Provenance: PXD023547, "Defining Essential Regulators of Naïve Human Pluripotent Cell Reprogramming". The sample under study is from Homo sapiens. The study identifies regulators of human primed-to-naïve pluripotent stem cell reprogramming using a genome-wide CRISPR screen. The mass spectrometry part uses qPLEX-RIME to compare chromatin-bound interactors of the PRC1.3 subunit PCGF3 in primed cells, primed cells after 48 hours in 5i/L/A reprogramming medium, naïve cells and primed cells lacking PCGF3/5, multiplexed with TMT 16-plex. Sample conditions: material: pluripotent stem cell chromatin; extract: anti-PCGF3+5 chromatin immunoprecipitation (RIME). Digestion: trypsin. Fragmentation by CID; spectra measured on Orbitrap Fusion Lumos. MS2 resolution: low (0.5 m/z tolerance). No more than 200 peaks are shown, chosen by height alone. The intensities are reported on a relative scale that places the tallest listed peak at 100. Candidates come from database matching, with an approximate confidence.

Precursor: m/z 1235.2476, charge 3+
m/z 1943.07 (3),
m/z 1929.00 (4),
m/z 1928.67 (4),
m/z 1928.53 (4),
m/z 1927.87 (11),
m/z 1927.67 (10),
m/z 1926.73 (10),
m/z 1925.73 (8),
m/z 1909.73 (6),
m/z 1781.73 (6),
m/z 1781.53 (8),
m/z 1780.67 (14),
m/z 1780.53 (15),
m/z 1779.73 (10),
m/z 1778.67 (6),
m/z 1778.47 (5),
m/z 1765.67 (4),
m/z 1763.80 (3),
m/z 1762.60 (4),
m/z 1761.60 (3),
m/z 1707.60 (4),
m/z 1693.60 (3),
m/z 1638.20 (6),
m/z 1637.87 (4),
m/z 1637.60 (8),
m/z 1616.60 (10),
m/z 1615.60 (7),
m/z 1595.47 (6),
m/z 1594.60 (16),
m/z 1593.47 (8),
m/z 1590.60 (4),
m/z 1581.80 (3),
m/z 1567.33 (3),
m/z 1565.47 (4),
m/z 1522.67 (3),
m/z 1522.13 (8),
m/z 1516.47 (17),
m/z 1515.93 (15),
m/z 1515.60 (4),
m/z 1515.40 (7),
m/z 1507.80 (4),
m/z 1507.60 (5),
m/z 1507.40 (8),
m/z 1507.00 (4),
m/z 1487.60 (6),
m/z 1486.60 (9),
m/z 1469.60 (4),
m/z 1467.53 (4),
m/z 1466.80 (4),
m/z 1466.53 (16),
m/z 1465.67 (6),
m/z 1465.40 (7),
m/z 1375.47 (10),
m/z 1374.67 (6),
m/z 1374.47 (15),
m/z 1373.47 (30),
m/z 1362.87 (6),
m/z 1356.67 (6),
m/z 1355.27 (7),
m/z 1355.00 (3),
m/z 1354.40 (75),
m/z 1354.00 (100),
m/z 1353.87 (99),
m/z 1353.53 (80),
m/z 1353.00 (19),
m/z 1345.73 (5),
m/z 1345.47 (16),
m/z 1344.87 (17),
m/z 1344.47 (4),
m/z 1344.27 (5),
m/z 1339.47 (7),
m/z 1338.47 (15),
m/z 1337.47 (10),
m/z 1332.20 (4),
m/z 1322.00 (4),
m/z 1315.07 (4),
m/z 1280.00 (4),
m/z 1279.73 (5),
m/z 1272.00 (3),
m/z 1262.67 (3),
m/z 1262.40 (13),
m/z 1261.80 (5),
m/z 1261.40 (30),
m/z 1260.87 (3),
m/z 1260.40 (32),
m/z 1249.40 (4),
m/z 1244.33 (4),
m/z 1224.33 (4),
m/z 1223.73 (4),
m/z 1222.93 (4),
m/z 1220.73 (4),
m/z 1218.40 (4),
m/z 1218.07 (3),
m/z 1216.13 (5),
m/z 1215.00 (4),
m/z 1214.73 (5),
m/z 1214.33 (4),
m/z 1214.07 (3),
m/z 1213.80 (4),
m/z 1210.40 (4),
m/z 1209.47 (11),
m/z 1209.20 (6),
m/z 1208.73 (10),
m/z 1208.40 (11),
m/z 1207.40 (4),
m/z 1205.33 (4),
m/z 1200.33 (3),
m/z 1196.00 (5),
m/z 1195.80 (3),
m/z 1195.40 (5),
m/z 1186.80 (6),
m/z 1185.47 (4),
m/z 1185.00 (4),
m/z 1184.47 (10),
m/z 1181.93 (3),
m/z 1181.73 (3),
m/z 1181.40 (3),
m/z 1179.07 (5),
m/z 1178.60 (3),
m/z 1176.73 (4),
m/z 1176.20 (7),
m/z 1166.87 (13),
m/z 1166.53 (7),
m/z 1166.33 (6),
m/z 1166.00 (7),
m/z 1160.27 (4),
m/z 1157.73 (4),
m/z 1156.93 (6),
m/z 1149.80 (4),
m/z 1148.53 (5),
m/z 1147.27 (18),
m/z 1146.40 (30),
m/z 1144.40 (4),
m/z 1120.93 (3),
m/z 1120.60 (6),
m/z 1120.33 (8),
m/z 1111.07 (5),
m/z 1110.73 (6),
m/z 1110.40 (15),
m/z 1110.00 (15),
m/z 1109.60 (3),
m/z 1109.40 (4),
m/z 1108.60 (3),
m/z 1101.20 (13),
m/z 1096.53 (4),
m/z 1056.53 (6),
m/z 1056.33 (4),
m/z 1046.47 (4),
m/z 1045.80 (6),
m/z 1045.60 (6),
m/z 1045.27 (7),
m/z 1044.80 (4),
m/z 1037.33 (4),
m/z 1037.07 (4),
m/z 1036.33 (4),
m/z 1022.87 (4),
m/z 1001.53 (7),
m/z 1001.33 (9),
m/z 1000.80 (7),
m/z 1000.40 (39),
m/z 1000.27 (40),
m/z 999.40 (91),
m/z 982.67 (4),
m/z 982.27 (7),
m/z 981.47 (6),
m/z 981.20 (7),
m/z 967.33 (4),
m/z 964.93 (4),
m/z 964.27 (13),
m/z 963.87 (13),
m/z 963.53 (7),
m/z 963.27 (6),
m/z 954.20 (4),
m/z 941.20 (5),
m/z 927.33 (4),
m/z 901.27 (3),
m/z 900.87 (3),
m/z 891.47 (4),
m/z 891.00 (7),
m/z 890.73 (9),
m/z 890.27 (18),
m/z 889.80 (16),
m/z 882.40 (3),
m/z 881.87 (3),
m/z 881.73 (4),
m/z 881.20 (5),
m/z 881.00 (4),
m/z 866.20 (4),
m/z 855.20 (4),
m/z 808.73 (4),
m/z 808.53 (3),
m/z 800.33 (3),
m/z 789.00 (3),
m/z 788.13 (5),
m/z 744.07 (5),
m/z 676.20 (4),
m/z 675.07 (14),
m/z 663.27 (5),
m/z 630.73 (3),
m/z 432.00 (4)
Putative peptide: [+304.2071]-ADNNFNK[+100.0160]EQQNAFYEILNM[+15.9949]PNLNEEQR
Estimated confidence: probable, 90%
Alternatives: n/a
Mods: a TMTpro tag on the N-terminus, succinylation on K7 and oxidation on M19; Precursor error: +0.8 ppm; Bonds covered: 13 of 26; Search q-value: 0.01; Neutral mass: 3702.721 Da; Order not fixed by the main ion series: D2-K7, A12-Y14, P20-L22, N23-R27
Peak annotations: 1354.00 y21-H2O++ or y21-NH3++; 999.40 y8; 1353.53 b19++; 1000.27 y8 isotope; 1260.40 y10; 1373.47 y11; 1146.40 y9; 1147.27 y9 isotope; 889.80 y14++ or b12++; 1374.47 y11 isotope; 1110.40 y26+++; 675.07 y5; 963.87 y15++ or b13++; 1208.40 b7; 1337.47 b8; 1184.47 y19++; 1486.60 y12; 1120.33 y18++; 1593.47 b10; 1925.73 b13 or y15; 1615.60 y13; 1465.67 b9; 1487.60 y12 isotope; 676.20 y5 isotope; 1707.60 b11